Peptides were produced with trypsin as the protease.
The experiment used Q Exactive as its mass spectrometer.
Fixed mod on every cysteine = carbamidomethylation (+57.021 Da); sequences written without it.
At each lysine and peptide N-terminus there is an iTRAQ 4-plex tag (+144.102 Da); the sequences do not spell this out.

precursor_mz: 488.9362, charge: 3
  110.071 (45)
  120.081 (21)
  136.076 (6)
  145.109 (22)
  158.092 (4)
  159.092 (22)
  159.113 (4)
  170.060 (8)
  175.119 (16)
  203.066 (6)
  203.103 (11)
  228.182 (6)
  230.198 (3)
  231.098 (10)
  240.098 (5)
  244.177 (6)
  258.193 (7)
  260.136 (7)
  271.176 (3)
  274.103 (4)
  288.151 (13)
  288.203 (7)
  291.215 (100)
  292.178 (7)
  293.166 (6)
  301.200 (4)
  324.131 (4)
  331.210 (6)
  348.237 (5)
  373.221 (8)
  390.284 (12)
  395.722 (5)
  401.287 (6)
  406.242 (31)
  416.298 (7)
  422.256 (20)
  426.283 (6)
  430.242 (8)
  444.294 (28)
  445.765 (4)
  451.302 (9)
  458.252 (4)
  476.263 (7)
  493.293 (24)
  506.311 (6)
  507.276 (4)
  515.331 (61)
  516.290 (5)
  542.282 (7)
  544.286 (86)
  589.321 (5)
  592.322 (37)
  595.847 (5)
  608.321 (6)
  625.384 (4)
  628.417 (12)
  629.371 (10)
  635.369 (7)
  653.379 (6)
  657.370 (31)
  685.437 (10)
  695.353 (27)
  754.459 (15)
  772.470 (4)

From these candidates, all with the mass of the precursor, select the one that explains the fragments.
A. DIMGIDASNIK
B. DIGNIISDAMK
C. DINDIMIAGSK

The answer is B.

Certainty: secure, 99%
Fragment annotation: 145.109 (tag ion), 260.136 (b1), 274.103 (int SDA), 291.215 (y1), 373.221 (b2), 422.256 (y2), 430.242 (b3), 476.263 (y3-NH3), 493.293 (y3), 516.290 (a4), 544.286 (b4), 608.321 (y4), 629.371 (a5), 657.370 (b5), 695.353 (y5)